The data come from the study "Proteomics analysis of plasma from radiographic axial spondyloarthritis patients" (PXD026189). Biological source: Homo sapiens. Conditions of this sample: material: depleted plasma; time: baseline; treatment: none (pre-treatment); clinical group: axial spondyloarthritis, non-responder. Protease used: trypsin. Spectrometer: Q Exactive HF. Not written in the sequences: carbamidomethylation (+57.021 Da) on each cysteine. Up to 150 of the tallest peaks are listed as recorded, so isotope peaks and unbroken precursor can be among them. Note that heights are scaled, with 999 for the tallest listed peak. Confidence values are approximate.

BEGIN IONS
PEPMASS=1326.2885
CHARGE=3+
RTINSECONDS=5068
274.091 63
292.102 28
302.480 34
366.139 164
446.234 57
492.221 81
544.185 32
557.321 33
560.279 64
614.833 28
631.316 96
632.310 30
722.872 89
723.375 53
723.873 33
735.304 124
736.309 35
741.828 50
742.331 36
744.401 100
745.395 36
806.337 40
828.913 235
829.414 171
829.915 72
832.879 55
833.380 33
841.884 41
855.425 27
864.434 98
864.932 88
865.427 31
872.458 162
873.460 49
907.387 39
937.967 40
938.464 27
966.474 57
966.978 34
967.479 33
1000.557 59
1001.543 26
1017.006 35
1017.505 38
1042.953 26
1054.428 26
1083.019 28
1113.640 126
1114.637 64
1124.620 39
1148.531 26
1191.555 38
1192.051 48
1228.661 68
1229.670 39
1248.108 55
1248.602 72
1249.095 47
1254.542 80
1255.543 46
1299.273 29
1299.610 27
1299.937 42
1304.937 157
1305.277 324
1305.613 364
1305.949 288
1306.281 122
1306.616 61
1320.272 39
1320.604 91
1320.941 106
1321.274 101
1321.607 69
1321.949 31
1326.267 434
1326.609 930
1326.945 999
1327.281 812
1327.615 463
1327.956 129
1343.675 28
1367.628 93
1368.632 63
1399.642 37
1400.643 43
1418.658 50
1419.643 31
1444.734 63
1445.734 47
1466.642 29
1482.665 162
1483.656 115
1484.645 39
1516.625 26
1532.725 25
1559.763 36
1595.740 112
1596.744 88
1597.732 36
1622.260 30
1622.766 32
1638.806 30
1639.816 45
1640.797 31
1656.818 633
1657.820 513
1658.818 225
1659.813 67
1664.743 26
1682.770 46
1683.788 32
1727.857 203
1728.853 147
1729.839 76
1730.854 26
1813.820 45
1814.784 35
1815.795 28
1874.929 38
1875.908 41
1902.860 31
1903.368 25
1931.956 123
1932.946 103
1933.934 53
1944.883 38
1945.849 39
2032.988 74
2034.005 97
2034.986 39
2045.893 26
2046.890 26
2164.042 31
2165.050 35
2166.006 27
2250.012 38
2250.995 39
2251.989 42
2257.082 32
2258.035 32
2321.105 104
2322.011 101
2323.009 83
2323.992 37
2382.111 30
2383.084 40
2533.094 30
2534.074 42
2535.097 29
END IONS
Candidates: {"YRGDQDATM(ox)SILDISMMTGFAPDTDDLKQLANGVDR": "very high"}
Mods: oxidation on M9 | Calculated mass: 3975.8289 Da | Measured neutral mass: 3975.844 Da
Assignments:
1656.818	y15
1657.820	y15 M+1
828.913	y15^2
1658.818	y15 M+2
1727.857	y16
829.414	y15^2 M+1
872.458	y8
1482.665	b13
1728.853	y16 M+1
1113.640	y10
735.304	b6
1931.956	y18
1483.656	b13 M+1
1595.740	b14
1320.941	p-H2O^3 M+2
1932.946	y18 M+1
1321.274	p-H2O^3 M+3
744.401	y7
864.434	y16^2
2034.005	y19 M+1
631.316	y6
1367.628	b12
1320.604	p-H2O^3 M+1
722.872	y13^2
864.932	y16^2 M+1
1596.744	b14 M+1
492.221	b4
1254.542	b11
2032.988	y19
829.915	y15^2 M+2
1248.602	y23^2 M+1
1228.661	y11
1659.813	y15 M+3
560.279	y5
1114.637	y10 M+1
1368.632	b12 M+1
1444.734	y13
1000.557	y9
966.474	y18^2
446.234	y4
1248.108	y23^2
832.879	b15-H2O^2
1933.934	y18 M+2
723.375	y13^2 M+1
1418.658	b13-CH4SO
741.828	b13^2
873.460	y8 M+1
1192.051	y22^2 M+1
1249.095	y23^2 M+2
1445.734	y13 M+1
1255.543	b11 M+1
1682.770	b15
1639.816	y15-NH3
1813.820	b16
841.884	b15^2
937.967	y17^2
806.337	b7
907.387	b8
1229.670	y11 M+1
1320.272	p-H2O^3
1944.883	b17
1191.555	y22^2
1874.929	y17
1017.505	y19^2 M+1
2250.012	b20
742.331	b13^2 M+1
1559.763	y14
1017.006	y19^2
2165.050	y20 M+1
736.309	b6 M+1
966.978	y18^2 M+1
723.873	y13^2 M+2
833.380	b15-H2O^2 M+1
557.321	y10^2
967.479	y18^2 M+2
544.185	int. PDTDD
865.427	y16^2 M+2
2164.042	y20
1638.806	y15-H2O
2533.094	b23
2382.111	y22
614.833	y11^2
1343.675	y12
938.464	y17^2 M+1
855.425	y8-NH3
2046.890	b18 M+1
1054.428	b9
1042.953	b19-H2O^2
2045.893	b18
1664.743	b15-H2O